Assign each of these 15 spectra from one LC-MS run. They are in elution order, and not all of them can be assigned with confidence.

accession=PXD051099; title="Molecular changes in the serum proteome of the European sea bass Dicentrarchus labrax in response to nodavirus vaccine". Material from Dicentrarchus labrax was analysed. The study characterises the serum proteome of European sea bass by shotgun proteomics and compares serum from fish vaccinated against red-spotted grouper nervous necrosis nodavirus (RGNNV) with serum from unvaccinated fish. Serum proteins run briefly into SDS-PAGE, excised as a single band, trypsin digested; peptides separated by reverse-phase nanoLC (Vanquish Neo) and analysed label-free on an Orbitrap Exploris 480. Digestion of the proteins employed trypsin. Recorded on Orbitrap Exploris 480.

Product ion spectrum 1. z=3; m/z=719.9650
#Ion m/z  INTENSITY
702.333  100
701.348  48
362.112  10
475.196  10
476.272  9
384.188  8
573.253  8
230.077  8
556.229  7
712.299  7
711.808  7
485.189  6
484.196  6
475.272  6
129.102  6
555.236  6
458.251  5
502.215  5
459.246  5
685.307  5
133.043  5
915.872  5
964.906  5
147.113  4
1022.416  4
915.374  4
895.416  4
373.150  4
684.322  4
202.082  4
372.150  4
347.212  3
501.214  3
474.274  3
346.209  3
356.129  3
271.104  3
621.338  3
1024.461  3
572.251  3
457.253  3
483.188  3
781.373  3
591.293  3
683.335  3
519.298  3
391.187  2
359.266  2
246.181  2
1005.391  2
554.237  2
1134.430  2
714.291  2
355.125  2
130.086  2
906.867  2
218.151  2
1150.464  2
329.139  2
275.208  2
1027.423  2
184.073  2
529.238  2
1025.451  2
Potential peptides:
* NDVC[Carbamidomethyl]REC[Carbamidomethyl]AEENC[Carbamidomethyl]SMQKK	90%
Chemical formula: C81H136N28O33S4
Matched intensity: 18%
Bond coverage: 10 of 16
Protein's organism: Dicentrarchus labrax
Order not fixed by the main ion series: C4-A8, S13-Q15
Labelled peaks: 129.102: y1-18, 130.086: y1-17, 133.043: imm C(cam), 147.113: y1, 202.082: a2, 230.077: b2, 275.208: y2, 391.187: y6^2, 621.338: y5, 714.291: prec-17^3, 781.373: y6, 895.416: y7, 906.867: y14-17^2, 915.374: y14^2, 915.872: y14^2 M+1, 964.906: y15^2, 1005.391: b8, 1022.416: y16^2, 1024.461: y8, 1134.430: b9

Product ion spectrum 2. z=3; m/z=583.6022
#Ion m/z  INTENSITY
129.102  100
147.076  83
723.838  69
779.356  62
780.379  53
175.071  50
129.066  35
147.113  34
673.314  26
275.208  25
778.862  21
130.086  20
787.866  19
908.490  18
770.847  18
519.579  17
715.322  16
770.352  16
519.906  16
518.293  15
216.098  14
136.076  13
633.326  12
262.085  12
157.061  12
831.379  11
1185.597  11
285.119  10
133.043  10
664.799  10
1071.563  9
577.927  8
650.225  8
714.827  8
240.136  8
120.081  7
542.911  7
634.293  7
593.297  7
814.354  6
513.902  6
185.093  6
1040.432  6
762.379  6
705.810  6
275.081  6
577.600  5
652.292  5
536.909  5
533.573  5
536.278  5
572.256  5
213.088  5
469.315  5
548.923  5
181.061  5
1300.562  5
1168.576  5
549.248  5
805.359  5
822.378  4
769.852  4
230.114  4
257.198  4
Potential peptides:
* SSQTC[Carbamidomethyl]NYKFDNEKK	99%
Chemical formula: C73H113N21O27S
Matched intensity: 72%
Bond coverage: 11 of 13
Order not fixed by the main ion series: K8-F9, N11-E12
Labelled peaks: 120.081: imm F, 129.102: y1-18, 130.086: y1-17, 133.043: imm C(cam), 136.076: imm Y, 147.076: a2, 147.113: y1, 157.061: b2-18, 175.071: b2, 216.098: internal-SQ, 230.114: internal-QT, 257.198: y2-18, 262.085: internal-TC[Carbamidomethyl], 275.081: internal-C[Carbamidomethyl]N, 275.208: y2, 285.119: b3-18, 518.293: y4, 536.278: y8^2, 577.600: prec-18^3, 577.927: prec-17^3, 593.297: y9^2, 633.326: y5, 664.799: y10-17^2, 673.314: y10^2, 714.827: y11-18^2, 715.322: y11-17^2, 723.838: y11^2, 762.379: y6-18, 778.862: y12-18^2, 779.356: y12-17^2, 787.866: y12^2, 822.378: y13-18^2, 831.379: y13^2, 908.490: y7, 1185.597: y9

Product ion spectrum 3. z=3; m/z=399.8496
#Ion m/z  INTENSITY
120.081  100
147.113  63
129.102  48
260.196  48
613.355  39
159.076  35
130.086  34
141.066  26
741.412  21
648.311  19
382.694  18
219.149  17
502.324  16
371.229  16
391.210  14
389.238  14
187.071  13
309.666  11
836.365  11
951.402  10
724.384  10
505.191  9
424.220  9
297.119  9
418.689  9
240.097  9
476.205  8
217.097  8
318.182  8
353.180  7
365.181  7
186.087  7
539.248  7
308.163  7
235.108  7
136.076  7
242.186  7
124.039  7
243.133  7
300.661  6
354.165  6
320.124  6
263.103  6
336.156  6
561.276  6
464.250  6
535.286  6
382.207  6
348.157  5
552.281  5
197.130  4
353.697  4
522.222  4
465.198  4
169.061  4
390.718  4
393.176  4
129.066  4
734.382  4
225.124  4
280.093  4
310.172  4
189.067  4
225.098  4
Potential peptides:
* VFDGMSHNYK	99%
Chemical formula: C53H76N14O16S
Matched intensity: 42%
Bond coverage: 7 of 9
Protein's organism: Dicentrarchus labrax
Order not fixed by the main ion series: V1-F2, G4-M5
Labelled peaks: 120.081: imm F, 129.102: y1-18, 130.086: y1-17, 136.076: imm Y, 147.113: y1, 219.149: a2, 310.172: y2, 320.124: internal-FDG, 418.689: y7^2, 424.220: y3, 476.205: y8^2, 561.276: y4, 648.311: y5, 836.365: y7, 951.402: y8

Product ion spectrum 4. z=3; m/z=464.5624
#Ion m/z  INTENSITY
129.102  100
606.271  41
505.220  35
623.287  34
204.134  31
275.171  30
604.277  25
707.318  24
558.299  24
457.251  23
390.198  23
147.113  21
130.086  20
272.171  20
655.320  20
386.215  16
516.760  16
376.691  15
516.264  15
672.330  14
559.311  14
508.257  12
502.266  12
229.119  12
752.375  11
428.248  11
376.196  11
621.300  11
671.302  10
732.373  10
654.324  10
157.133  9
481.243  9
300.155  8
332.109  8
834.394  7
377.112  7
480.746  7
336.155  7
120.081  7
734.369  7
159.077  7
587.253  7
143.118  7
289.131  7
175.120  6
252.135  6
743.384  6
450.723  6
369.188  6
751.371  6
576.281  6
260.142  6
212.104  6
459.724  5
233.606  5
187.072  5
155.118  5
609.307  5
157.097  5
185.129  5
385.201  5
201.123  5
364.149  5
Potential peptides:
* KMTFDPNTANPR	99%
Chemical formula: C59H94N18O19S
Matched intensity: 26%
Bond coverage: 8 of 11
Protein's organism: Dicentrarchus labrax
Order not fixed by the main ion series: K1-M2, T3-F4, P6-N7
Labelled peaks: 120.081: imm F, 175.120: y1, 260.142: b2, 272.171: y2, 364.149: internal-TFD, 369.188: y3-17, 376.196: y7-18^2, 376.691: y7-17^2, 385.201: y7^2, 386.215: y3, 457.251: y4, 508.257: b4, 558.299: y5, 623.287: b5, 654.324: y6-18, 655.320: y6-17, 752.375: y7-17

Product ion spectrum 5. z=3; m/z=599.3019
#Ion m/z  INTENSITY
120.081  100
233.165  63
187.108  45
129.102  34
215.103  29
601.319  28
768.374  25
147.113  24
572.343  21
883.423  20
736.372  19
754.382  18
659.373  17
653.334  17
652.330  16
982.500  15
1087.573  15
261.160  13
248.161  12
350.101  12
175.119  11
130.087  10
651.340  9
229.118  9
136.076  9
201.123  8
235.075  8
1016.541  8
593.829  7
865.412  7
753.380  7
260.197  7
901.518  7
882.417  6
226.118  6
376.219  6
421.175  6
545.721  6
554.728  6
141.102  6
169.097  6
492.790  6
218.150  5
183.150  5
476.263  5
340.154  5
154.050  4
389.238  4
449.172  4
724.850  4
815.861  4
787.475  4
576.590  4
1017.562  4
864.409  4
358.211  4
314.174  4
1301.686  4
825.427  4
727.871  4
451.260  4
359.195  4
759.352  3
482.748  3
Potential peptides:
* FLSM[Oxidation]DVADNKSPVQTK	99%
Chemical formula: C77H126N20O27S
Matched intensity: 56%
Bond coverage: 13 of 15
Protein's organism: Dicentrarchus labrax
Order not fixed by the main ion series: F1-L2, P12-V13
Labelled peaks: 120.081: imm F, 129.102: y1-18, 130.087: y1-17, 147.113: y1, 201.123: internal-LS, 233.165: a2, 235.075: internal-SM[Oxidation], 248.161: y2, 261.160: b2, 350.101: internal-SM[Oxidation]D, 358.211: y3-18, 359.195: y3-17, 376.219: y3, 449.172: internal-SM[Oxidation]DV, 451.260: y8^2, 572.343: y5, 593.829: y11^2, 651.340: y12^2, 659.373: y6, 724.850: y13^2, 736.372: y14-64^2, 768.374: y14^2, 787.475: y7, 901.518: y8, 1016.541: y9, 1087.573: y10, 1301.686: y12
Probable second peptide in the scan: DVVETPSYSAK (2+), giving 215.103: b2, 218.150: y2, 314.174: b3, 652.330: y6, 753.380: y7, 882.417: y8

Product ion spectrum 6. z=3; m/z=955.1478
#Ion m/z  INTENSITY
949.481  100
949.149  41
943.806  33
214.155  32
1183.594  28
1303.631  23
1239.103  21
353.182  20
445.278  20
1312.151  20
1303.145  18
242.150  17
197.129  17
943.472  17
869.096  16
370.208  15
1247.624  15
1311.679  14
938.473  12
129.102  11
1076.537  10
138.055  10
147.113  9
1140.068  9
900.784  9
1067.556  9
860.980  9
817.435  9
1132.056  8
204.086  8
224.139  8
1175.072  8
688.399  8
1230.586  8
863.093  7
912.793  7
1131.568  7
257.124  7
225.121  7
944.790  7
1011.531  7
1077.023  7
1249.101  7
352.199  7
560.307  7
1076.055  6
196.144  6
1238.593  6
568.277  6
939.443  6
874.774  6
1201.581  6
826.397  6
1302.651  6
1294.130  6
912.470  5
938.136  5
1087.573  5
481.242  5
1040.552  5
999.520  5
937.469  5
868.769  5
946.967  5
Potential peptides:
* QLQQSQEDADRLQQQLHEKDANLK	99%
Chemical formula: C118H195N39O44
Matched intensity: 64%
Bond coverage: 13 of 23
Protein's organism: Dicentrarchus labrax
Order not fixed by the main ion series: D8-D10, R11-H17, A21-L23
Labelled peaks: 129.102: y1-18, 147.113: y1, 214.155: a2, 224.139: b2-18, 225.121: b2-17, 242.150: b2, 257.124: internal-QQ, 352.199: b3-18, 353.182: b3-17, 370.208: b3, 445.278: y4, 481.242: b4-17, 560.307: y5, 568.277: b5-17, 688.399: y6, 817.435: y7, 826.397: b14-17^2, 860.980: y14^2, 874.774: y22^3, 912.470: y23^3, 937.469: y8-17, 946.967: b16-17^2, 949.149: prec-18^3, 949.481: prec-17^3, 1011.531: y17^2, 1076.055: y18^2, 1131.568: y19-17^2, 1140.068: y19^2, 1175.072: y20-17^2, 1183.594: y20^2, 1201.581: b20-17^2, 1238.593: y21-18^2, 1239.103: y21-17^2, 1247.624: y21^2, 1294.130: b22-17^2, 1302.651: y22-18^2, 1303.145: y22-17^2

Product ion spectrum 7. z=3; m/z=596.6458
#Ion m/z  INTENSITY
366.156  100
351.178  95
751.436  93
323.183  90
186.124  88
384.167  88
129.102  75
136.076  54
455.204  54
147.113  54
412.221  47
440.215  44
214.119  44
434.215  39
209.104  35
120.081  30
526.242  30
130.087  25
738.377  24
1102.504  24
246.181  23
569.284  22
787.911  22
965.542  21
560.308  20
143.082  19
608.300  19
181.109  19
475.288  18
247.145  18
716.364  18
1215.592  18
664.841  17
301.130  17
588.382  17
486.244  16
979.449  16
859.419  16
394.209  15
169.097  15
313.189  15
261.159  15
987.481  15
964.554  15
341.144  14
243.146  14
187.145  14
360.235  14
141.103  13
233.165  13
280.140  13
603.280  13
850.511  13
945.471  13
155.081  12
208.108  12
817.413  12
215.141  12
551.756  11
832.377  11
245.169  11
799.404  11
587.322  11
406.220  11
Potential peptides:
* NVVFIIDQSGSMHGRK	99%
Chemical formula: C77H126N24O23S
Matched intensity: 28%
Bond coverage: 9 of 15
Protein's organism: Dicentrarchus labrax
Order not fixed by the main ion series: N1-V2, S9-H13, G14-R15
Labelled peaks: 120.081: imm F, 129.102: y1-18, 130.087: y1-17, 147.113: y1, 186.124: a2, 214.119: b2, 313.189: b3, 360.235: y3, 551.756: y10^2, 608.300: y11^2, 664.841: y12^2, 738.377: y13^2, 787.911: y14^2, 859.419: y8, 987.481: y9, 1102.504: y10, 1215.592: y11

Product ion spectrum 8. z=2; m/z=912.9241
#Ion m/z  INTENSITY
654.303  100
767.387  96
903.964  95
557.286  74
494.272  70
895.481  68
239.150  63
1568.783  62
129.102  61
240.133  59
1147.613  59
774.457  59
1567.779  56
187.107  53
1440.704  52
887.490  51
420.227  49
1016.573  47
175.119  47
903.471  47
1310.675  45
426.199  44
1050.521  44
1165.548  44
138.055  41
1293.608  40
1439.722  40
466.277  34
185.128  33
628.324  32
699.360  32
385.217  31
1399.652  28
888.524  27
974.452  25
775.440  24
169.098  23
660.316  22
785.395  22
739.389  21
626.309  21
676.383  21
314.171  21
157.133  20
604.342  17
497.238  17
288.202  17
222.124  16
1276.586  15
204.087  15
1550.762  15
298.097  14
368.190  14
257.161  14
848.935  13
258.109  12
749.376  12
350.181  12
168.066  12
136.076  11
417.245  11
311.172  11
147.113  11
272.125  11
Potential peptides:
* IAEAM[Oxidation]QDYLNNEEIR	90%
Chemical formula: C76H121N21O29S
Matched intensity: 13%
Bond coverage: 8 of 14
Protein's organism: Dicentrarchus labrax
Order not fixed by the main ion series: I1-A2, A4-M5, Y8-E12
Labelled peaks: 136.076: imm Y, 157.133: a2, 175.119: y1, 185.128: b2, 288.202: y2, 314.171: b3, 417.245: y3, 1050.521: y8, 1165.548: y9, 1276.586: y10-17, 1293.608: y10
Probable second peptide in the scan: QKQEYMELGLTQTVR (2+), giving 257.161: b2, 385.217: b3, 604.342: y5, 1016.573: y9, 1147.613: y10, 1310.675: y11, 1439.722: y12, 1567.779: y13

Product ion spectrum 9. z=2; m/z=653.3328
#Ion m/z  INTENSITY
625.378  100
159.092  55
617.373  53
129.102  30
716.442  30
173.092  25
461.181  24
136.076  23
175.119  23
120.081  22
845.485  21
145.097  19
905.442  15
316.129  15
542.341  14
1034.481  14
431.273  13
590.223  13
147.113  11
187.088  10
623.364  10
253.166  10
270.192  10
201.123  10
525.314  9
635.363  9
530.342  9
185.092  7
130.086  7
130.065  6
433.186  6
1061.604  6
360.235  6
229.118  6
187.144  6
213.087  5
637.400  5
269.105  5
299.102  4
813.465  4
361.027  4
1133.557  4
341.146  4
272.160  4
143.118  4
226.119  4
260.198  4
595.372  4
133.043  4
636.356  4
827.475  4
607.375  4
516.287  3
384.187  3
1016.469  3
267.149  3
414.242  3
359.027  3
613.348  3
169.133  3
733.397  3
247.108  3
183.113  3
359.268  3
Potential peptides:
* [Gln->pyro-Glu]-QYWEVSVAGKR	99%
Chemical formula: C60H88N16O17
Matched intensity: 38%
Bond coverage: 8 of 10
Protein's organism: Dicentrarchus labrax
Order not fixed by the main ion series: Q1-Y2, G9-K10
Labelled peaks: 136.076: imm Y, 159.092: imm W, 175.119: y1, 247.108: a2, 360.235: y3, 414.242: y4-17, 431.273: y4, 433.186: a3, 461.181: b3, 516.287: y9^2, 530.342: y5, 590.223: b4, 617.373: y6, 716.442: y7, 827.475: y8-18, 845.485: y8

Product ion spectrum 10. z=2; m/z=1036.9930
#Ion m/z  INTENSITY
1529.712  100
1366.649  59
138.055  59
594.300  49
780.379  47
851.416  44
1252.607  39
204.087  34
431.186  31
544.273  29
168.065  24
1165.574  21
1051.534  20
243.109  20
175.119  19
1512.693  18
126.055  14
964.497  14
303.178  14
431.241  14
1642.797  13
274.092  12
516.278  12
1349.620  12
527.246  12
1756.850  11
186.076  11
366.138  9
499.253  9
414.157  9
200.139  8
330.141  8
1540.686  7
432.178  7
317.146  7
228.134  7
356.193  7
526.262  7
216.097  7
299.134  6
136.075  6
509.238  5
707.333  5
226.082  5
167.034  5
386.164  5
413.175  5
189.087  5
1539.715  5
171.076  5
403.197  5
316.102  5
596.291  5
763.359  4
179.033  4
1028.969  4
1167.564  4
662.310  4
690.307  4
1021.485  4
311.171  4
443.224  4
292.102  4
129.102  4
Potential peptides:
* TSQNIYNSNSLAWYQQR	99%
Chemical formula: C90H133N27O30
Matched intensity: 72%
Bond coverage: 15 of 16
Order not fixed by the main ion series: T1-S2
Labelled peaks: 136.075: imm Y, 171.076: b2-18, 175.119: y1, 189.087: b2, 200.139: internal-NI-28, 216.097: internal-SQ, 228.134: internal-NI, 243.109: internal-QN, 299.134: b3-18, 303.178: y2, 317.146: b3, 330.141: internal-SQN, 356.193: internal-QNI, 403.197: a4, 413.175: b4-18, 431.186: b4, 431.241: y3, 443.224: internal-SQNI, 516.278: a5, 527.246: b5-17, 544.273: b5, 594.300: y4, 690.307: b6-17, 707.333: b6, 763.359: y5-17, 780.379: y5, 851.416: y6, 964.497: y7, 1051.534: y8, 1165.574: y9, 1252.607: y10, 1349.620: y11-17, 1366.649: y11, 1512.693: y12-17, 1529.712: y12, 1642.797: y13, 1756.850: y14

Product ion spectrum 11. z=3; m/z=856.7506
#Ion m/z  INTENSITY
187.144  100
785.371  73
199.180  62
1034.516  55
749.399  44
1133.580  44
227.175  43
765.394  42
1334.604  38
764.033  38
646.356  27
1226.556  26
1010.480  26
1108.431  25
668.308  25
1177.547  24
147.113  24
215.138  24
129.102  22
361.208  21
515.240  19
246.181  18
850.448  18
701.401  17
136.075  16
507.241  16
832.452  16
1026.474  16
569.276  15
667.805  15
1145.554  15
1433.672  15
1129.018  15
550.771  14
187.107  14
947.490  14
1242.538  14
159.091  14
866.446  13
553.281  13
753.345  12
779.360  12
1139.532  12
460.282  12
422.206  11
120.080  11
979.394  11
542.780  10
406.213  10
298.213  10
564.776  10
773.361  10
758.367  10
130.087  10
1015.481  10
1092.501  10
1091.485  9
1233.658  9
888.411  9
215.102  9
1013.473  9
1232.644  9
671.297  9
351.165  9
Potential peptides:
* TIPPMVM[Oxidation]DKVDVSEC[Carbamidomethyl]TPVFAGMK	45%
* TIPPM[Oxidation]VMDKVDVSEC[Carbamidomethyl]TPVFAGMK	35%
* TIPPMVMDKVDVSEC[Carbamidomethyl]TPVFAGM[Oxidation]K	10%
Protein's organism: Dicentrarchus labrax
Labelled peaks for the leading candidate: 120.080: imm F, 129.102: y1-18, 130.087: y1-17, 147.113: y1, 187.144: a2, 215.138: b2, 406.213: y4, 553.281: y5, 749.399: y7, 785.371: y21^3, 850.448: y8, 1010.480: y9, 1129.018: y20^2, 1139.532: y10, 1145.554: y21-64^2, 1177.547: y21^2, 1226.556: y11

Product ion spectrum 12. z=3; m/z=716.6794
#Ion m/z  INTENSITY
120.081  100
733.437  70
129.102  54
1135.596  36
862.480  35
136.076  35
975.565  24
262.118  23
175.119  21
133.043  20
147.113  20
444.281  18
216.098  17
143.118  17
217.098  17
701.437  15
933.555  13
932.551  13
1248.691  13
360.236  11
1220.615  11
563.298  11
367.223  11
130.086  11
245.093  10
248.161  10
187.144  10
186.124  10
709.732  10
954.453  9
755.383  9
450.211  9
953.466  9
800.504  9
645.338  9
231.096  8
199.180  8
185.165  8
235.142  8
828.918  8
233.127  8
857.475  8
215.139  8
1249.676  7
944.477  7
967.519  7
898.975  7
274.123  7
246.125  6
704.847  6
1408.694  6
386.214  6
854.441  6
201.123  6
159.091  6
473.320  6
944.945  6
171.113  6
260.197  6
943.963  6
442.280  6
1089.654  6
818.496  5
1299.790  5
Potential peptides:
* FNTEFTC[Carbamidomethyl]LC[Carbamidomethyl]IEPYIGKR	99%
Chemical formula: C96H146N24O28S2
Matched intensity: 55%
Bond coverage: 10 of 16
Order not fixed by the main ion series: F1-N2, T3-E4, T6-L8, P12-Y13, G15-K16
Labelled peaks: 120.081: imm F, 133.043: imm C(cam), 136.076: imm Y, 143.118: internal-IG-28, 171.113: internal-IG, 175.119: y1, 186.124: internal-GK, 216.098: internal-NT, 231.096: internal-TE, 245.093: b2-17, 246.125: internal-C[Carbamidomethyl]L-28, 262.118: b2, 274.123: internal-C[Carbamidomethyl]L, 360.236: y3, 367.223: y6^2, 473.320: y4, 733.437: y6, 755.383: y12^2, 828.918: y13^2, 862.480: y7, 943.963: y15^2, 975.565: y8, 1135.596: y9

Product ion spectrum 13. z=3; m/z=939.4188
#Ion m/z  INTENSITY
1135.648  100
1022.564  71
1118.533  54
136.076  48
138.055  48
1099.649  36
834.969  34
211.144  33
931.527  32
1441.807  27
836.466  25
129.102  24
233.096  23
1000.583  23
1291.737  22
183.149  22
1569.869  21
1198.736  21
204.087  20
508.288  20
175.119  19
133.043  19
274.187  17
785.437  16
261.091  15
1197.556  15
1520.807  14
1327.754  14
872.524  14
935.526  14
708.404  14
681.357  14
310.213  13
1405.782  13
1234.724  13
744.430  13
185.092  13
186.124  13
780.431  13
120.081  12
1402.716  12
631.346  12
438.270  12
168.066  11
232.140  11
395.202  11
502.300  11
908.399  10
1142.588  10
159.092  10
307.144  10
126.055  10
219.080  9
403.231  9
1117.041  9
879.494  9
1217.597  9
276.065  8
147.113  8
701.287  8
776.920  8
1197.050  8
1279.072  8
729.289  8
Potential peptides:
* EMYC[Carbamidomethyl]DETGEWIGKVPIC[Carbamidomethyl]QAIEC[Carbamidomethyl]K	90%
Chemical formula: C120H186N30O40S4
Matched intensity: 22%
Bond coverage: 9 of 22
Protein's organism: Dicentrarchus labrax
Order not fixed by the main ion series: E1-M2, D5-I11, G12-K13, P15-I16, C17-E21
Labelled peaks: 129.102: y1-18, 133.043: imm C(cam), 136.076: imm Y, 147.113: y1, 159.092: imm W, 233.096: a2, 261.091: b2, 307.144: y2, 908.399: y7, 1117.041: y19^2, 1118.533: y9, 1197.050: y20^2, 1197.556: y20^2 M+1, 1217.597: y10, 1402.716: y12

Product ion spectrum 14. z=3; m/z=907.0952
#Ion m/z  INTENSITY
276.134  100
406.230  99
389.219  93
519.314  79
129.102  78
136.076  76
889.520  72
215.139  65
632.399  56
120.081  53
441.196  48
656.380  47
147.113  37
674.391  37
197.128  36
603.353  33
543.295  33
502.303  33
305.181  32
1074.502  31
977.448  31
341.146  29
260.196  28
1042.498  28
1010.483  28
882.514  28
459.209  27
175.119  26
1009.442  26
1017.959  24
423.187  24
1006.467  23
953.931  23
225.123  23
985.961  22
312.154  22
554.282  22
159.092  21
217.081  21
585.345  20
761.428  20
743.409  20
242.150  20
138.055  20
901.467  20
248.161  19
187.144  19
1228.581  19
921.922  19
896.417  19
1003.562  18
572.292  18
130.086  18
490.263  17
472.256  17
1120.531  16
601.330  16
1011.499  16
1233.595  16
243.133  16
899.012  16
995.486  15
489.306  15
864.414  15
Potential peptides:
* ELDTLIQDSM[Oxidation]SELAM[Oxidation]YKDDLQTK	90%
Chemical formula: C114H187N27O45S2
Matched intensity: 33%
Bond coverage: 10 of 22
Protein's organism: Dicentrarchus labrax
Order not fixed by the main ion series: E1-L2, D3-T4, S9-L13, A14-D19, L20-Q21
Labelled peaks: 129.102: y1-18, 130.086: y1-17, 136.076: imm Y, 147.113: y1, 215.139: a2, 225.123: b2-18, 243.133: b2, 248.161: y2, 441.196: b4-18, 459.209: b4, 489.306: y4, 554.282: b5-18, 572.292: b5, 864.414: y15-64^2, 896.417: y15^2, 921.922: y16-64^2, 953.931: y16^2, 985.961: y17-64^2, 1009.442: y17-17^2, 1017.959: y17^2, 1042.498: y18-64^2, 1074.502: y18^2, 1228.581: y10

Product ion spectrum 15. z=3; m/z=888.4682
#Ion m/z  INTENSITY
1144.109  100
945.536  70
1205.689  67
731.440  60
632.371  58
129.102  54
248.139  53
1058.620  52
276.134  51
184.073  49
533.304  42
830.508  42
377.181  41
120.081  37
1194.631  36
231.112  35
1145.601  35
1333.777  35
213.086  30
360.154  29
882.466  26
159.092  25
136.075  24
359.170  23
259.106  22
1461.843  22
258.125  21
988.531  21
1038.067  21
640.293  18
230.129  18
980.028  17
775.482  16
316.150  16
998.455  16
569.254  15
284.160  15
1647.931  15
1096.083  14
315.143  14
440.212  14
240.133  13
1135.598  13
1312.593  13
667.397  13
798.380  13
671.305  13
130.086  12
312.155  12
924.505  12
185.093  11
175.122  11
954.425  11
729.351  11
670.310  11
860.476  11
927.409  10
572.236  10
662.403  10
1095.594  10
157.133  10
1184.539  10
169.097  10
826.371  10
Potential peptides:
* QFTPDVQEAWQKFLDVVVSALSR	99%
Chemical formula: C122H187N31O36
Matched intensity: 74%
Bond coverage: 15 of 22
Protein's organism: Dicentrarchus labrax
Order not fixed by the main ion series: Q1-F2, P4-D5, E8-A9, S19-R23
Labelled peaks: 120.081: imm F, 159.092: imm W, 185.093: internal-PD-28, 213.086: internal-PD, 248.139: a2, 258.125: b2-18, 259.106: b2-17, 276.134: b2, 312.155: internal-PDV, 315.143: internal-WQ, 359.170: b3-18, 360.154: b3-17, 377.181: b3, 440.212: internal-PDVQ, 533.304: y5, 569.254: internal-PDVQE, 572.236: b5-17, 632.371: y6, 640.293: internal-PDVQEA, 667.397: y12^2, 671.305: b6-17, 731.440: y7, 798.380: b7-18, 830.508: y8, 882.466: prec-18^3, 924.505: y16^2, 945.536: y9, 980.028: y17-17^2, 988.531: y17^2, 998.455: b9-18, 1038.067: y18^2, 1058.620: y10, 1135.598: y20-17^2, 1144.109: y20^2, 1184.539: b10-18, 1194.631: y21^2, 1205.689: y11, 1312.593: b11-18, 1333.777: y12, 1461.843: y13, 1647.931: y14